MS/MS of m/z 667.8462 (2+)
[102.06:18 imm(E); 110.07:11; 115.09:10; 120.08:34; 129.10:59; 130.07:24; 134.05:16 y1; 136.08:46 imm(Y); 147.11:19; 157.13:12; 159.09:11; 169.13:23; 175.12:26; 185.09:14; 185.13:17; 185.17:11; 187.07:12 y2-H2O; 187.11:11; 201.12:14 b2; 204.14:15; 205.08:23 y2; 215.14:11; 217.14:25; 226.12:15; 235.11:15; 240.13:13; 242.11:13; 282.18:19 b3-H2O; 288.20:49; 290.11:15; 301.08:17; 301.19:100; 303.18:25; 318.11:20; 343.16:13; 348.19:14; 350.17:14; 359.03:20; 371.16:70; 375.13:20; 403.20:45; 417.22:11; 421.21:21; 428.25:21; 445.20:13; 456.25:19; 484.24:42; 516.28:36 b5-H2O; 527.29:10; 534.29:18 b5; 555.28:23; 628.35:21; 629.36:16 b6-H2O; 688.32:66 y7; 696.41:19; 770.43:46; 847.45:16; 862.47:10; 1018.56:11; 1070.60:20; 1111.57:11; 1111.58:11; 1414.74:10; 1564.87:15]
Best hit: LSVYAIPSGEIAD, strong
Mods: none; Formula: C60H95N13O21; Share of listed intensity explained: 20%; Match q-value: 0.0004; Source protein: STOP axonemal protein (Tb08.11J15.480, Q57YM5); Residues: 254-266; Protein's organism: Trypanosoma brucei; Observed mass: 1333.678 Da

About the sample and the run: This one is from Trypanosoma brucei. Recorded for this sample: material: cells; time: bloodstream form. Digestion protease: trypsin. Instrument of acquisition: Q Exactive. Peaks come from MaxQuant's processed lists, in which most multiply charged fragments are given as 1+.